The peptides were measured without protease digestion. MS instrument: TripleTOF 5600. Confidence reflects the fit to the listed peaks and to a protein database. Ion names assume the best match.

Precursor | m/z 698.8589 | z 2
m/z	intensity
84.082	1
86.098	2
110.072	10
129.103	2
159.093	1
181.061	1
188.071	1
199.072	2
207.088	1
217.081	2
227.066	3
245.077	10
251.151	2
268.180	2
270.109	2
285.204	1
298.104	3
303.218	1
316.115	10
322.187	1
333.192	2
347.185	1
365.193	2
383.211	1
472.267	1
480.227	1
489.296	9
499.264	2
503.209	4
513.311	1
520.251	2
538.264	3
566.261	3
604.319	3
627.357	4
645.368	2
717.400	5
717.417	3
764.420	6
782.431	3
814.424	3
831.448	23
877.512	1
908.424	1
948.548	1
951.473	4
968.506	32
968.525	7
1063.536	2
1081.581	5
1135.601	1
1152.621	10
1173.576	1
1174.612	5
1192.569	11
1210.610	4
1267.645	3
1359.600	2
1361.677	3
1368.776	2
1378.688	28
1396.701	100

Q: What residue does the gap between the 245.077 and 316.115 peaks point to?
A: It works out to 71.038, which fits alanine (A) (residue mass 71.037).

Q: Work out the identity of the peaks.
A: immonium K-NH3 = 84.08, immonium L/I = 86.10, immonium H = 110.07, immonium W = 159.09, a2 = 217.08, b2-H2O = 227.07, b2 = 245.08, internal LH = 251.15, internal RK = 285.20, b3-H2O = 298.10, b3 = 316.12, internal ALH = 322.19, y2 = 333.19, internal LHN = 365.19, y3-NH3 = 472.27, y3 = 489.30, internal NLDR = 499.26, internal LDRK = 513.31, a5 = 538.26, b5 = 566.26, y4 = 604.32, y5 = 717.40, y6-NH3 = 814.42, y6 = 831.45, b8 = 908.42, y7-NH3 = 951.47, y7 = 968.51, y8 = 1081.58, y9-NH3 = 1135.60, y9 = 1152.62, b10-H2O = 1174.61, y10 = 1267.65, precursor = 1396.70

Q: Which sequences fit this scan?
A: EDALHNLDRKW (very strong)

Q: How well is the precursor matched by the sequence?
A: Theoretical m/z = 698.8520, thus error = +9.8 ppm.